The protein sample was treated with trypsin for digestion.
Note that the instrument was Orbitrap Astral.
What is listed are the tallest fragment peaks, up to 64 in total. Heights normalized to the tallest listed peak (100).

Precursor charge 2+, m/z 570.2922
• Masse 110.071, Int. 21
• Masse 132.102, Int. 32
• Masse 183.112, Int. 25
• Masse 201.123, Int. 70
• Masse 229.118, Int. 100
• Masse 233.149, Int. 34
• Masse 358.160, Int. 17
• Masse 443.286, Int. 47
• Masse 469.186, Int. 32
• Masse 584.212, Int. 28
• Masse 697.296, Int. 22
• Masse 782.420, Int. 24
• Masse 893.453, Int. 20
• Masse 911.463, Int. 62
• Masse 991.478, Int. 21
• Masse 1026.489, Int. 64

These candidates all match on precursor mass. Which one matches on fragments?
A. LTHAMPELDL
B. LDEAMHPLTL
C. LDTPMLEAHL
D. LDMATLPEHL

Option: B; peptide: LDEAMHPLTL. Per candidate, the matched b and y ions number 3 for A, 9 for B, 4 for C and 4 for D.

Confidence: 99%
Annotation:
110.07 → imm(H)
132.10 → y1
201.12 → a2
229.12 → b2
233.15 → y2
358.16 → b3
443.29 → y4
469.19 → int(EAMH)
697.30 → b6
782.42 → y7
893.45 → y8-H2O
911.46 → y8
1026.49 → y9